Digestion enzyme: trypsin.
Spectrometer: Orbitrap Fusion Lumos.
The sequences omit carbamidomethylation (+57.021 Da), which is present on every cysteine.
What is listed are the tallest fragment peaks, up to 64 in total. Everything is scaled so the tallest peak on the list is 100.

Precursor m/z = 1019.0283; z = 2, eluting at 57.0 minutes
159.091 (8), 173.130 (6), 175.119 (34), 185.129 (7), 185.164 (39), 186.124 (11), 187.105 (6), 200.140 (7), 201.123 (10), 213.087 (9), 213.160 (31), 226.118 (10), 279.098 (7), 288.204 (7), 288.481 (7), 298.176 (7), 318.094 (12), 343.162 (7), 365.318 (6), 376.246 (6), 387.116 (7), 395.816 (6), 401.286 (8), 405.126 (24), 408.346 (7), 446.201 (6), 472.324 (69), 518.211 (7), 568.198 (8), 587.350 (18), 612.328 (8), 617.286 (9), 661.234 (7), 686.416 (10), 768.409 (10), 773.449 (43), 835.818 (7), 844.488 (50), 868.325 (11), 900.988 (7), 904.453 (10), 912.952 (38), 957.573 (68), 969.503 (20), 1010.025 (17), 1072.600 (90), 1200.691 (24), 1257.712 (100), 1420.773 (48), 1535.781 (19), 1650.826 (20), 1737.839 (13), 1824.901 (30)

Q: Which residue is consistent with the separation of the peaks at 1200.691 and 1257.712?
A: Between the peaks lies a gap of 57.021, matching glycine (G), for which the residue mass is 57.021.

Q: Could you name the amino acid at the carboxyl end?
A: Arginine (R).

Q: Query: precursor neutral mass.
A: 2036.042 Da, the result of (m/z minus 1.00728) times 2.

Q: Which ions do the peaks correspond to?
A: {"175.119": "y1", "288.204": "y2", "401.286": "y3", "472.324": "y4", "587.350": "y5", "686.416": "y6", "773.449": "y7", "844.488": "y8", "957.573": "y9", "1072.600": "y10", "1200.691": "y11", "1257.712": "y12", "1420.773": "y13", "768.409": "y14^2", "1650.826": "y15", "1737.839": "y16", "1824.901": "y17", "912.952": "y17^2", "969.503": "y18^2", "213.160": "b2", "617.286": "b6", "185.164": "a2", "1010.025": "prec-18^2", "173.130": "internal LS-28", "185.129": "internal LA", "186.124": "internal GK", "201.123": "internal LS", "279.098": "internal DY", "318.094": "internal SDD", "405.126": "internal SSDD"}

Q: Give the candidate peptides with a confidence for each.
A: VLSSDDYGKDLASVN(+0.98)ALLR
Conf.: firm

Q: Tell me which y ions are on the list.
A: y1, y2, y3, y4, y5, y6, y7, y8, y9, y10, y11, y12, y13, y14, y15, y16, y17 and y18.

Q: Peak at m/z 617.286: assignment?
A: Peak at m/z 617.286, assigned b6: the first 6 residues (VLSSDD), charge 1+.

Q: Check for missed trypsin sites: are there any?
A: Missed cleavage count: 1; located after K9.

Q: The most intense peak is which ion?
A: The ion y12 accounts for m/z 1257.712: the last 12 residues (GKDLASVNALLR), charge 1+.